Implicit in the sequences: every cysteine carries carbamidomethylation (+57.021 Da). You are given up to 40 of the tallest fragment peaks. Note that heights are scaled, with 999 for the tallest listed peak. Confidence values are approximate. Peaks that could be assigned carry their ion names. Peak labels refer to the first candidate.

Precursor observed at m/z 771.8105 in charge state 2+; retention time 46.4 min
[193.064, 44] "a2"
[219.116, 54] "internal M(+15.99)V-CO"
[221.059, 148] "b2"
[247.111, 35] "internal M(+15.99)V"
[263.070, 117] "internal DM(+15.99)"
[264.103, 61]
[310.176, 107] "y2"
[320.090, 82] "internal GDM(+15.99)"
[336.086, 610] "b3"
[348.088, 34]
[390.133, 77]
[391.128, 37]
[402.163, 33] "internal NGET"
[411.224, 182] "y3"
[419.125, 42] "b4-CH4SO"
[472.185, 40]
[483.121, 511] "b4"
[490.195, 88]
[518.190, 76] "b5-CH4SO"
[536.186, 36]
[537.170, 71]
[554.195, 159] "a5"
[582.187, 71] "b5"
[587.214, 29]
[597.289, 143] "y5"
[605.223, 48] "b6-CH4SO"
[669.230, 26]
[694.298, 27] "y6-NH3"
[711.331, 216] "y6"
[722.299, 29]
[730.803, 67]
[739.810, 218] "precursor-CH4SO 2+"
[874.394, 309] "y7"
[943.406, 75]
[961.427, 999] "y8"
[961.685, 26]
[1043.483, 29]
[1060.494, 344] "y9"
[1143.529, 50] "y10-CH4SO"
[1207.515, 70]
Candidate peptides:
1) M(+31.99)GDM(+15.99)VSYNGETYK - 90%
Elemental formula: C63H95N15O26S2
Mass error: +3.3 ppm
Explained intensity: 85%
Precursor neutral mass: 1541.606 Da
Order not shown by the fragments: M1-G2, G9-E10, Y12-K13

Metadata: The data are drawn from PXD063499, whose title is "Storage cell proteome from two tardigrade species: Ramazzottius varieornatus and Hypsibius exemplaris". The study covers Ramazzottius varieornatus and Hypsibius exemplaris. The sample: material: storage cells; treatment: starved 48 h. Proteins were proteolysed with trypsin. Fragment spectra were generated by HCD and measured on Orbitrap Exploris 480.